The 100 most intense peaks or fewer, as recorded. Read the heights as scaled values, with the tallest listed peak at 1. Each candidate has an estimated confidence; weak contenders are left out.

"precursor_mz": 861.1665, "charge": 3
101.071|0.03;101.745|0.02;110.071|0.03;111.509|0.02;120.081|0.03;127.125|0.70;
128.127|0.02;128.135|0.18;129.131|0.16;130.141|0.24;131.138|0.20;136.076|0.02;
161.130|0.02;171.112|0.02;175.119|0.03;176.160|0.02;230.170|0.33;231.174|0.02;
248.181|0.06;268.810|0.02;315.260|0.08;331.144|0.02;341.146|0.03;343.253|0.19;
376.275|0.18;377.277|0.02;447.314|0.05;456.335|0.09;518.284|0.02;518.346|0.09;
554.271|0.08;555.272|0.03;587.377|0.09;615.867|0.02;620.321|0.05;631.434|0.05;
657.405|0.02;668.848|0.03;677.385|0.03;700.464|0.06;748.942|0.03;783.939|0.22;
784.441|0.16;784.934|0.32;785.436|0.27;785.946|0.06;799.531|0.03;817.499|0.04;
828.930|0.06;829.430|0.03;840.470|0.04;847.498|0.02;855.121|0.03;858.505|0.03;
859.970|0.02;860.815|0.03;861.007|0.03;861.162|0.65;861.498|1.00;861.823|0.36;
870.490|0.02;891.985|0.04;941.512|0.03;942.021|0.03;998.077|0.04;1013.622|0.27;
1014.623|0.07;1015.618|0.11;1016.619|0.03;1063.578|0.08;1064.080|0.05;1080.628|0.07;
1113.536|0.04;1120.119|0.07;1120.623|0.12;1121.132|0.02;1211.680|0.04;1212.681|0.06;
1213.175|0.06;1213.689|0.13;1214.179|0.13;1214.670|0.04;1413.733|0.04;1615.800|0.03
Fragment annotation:
m/z 376.275: y1
m/z 447.314: y2
m/z 518.346: y3
m/z 631.434: y4
m/z 817.499: y6
m/z 1013.622: y8
m/z 677.385: y11++
m/z 783.939: y13++
m/z 891.985: y15++
m/z 941.512: y16++
m/z 998.077: y17++
m/z 1063.578: y18++
m/z 1120.119: y19++
m/z 343.253: b1
m/z 456.335: b2
m/z 587.377: b3
m/z 700.464: b4
m/z 799.531: b5
m/z 1015.618: b7
m/z 784.934: b12++
m/z 1211.680: b9-NH3
m/z 315.260: a1
m/z 861.162: parent+++
m/z 341.146: int PQD
m/z 101.071: imm(Q)
m/z 230.170: whole tag
m/z 127.125: reporter
m/z 128.127: reporter
m/z 128.135: reporter
m/z 129.131: reporter
m/z 130.141: reporter
m/z 131.138: reporter
m/z 231.174: whole tag M+1
m/z 377.277: y1 M+1
m/z 784.441: y13++ M+1
m/z 785.436: b12++ M+1
m/z 861.498: parent+++ M+1
m/z 942.021: y16++ M+1
m/z 1014.623: y8 M+1
m/z 1016.619: b7 M+1
m/z 1064.080: y18++ M+1
m/z 1120.623: y19++ M+1
m/z 1121.132: y19++ M+2
Candidate: [TMT6plex]-IIMIVTDGRPQDPVGEIAAK[TMT6plex] (99%)
Calculated mass: 2580.4715 Da; Intensity explained: 77%; Source protein: Matrilin 2 (MATN2, A0A8V0YIR4); Location: 168-187; Taxon: Gallus gallus; Observed mass: 2580.478 Da

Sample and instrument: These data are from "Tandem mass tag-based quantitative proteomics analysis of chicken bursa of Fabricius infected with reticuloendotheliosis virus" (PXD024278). In terms of species, the sample is from Gallus gallus. Recorded for this sample: strain: specific-pathogen-free chicken; material: bursa of Fabricius; fraction: 5. Digestion: trypsin. The mass spectrometer used was Q Exactive Plus, with HCD as the fragmentation method.